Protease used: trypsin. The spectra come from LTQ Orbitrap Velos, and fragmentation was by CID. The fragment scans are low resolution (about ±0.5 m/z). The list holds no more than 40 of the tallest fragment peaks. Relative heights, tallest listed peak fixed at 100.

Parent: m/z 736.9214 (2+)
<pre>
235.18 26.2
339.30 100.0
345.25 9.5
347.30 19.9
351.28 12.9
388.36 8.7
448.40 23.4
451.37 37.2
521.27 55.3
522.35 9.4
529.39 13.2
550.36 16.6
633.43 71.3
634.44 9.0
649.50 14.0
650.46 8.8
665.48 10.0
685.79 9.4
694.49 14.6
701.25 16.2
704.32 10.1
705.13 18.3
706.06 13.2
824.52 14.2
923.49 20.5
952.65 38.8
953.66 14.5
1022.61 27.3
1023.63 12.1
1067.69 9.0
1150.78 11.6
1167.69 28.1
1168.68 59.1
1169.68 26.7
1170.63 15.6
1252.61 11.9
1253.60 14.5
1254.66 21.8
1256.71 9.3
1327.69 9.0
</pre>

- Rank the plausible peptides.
  [iTRAQ8plex]-TDSSEVVK[iTRAQ8plex] - high

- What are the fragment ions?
  451.37 y1; 550.36 y2; 649.50 y3; 952.65 y6; 1067.69 y7; 521.27 b2; 824.52 b5; 923.49 b6; 1022.61 b7; 522.35 b2 iso1; 953.66 y6 iso1; 1023.63 b7 iso1

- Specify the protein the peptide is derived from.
  E3 ubiquitin-protein ligase UHRF (Uhrf2, A0ABK0LZ93, Rattus norvegicus), residues 396 to 403.